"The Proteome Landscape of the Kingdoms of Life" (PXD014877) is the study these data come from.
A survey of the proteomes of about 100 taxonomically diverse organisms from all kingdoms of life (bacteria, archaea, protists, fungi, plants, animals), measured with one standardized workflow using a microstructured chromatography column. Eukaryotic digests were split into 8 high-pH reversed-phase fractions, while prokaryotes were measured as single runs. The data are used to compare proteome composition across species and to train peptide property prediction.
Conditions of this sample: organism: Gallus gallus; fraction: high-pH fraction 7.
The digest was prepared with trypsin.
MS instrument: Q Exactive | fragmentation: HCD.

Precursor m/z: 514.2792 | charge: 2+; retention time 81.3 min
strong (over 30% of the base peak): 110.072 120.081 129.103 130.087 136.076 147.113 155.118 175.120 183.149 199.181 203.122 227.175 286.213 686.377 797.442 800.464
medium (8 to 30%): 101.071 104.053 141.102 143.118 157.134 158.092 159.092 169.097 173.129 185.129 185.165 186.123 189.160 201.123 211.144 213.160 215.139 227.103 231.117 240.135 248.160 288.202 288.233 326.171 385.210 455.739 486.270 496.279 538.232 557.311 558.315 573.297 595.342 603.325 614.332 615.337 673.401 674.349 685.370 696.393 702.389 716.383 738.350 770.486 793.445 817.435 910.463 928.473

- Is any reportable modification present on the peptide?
  No, none to report.

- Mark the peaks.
  147.113: y1 +K
248.160: y2 +T
496.279: y4 +TF
595.342: y5 +V
696.393: y6 +T
797.442: y7 +T
928.473: y8 +M
231.117: b2 +VM
129.103: y1-H2O
130.087: y1-NH3
910.463: y8-H2O
455.739: y8-H2O 2+
203.122: a2
104.053: imm. M
120.081: imm. F

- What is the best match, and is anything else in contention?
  {"VMTTVTFTK": 0.99}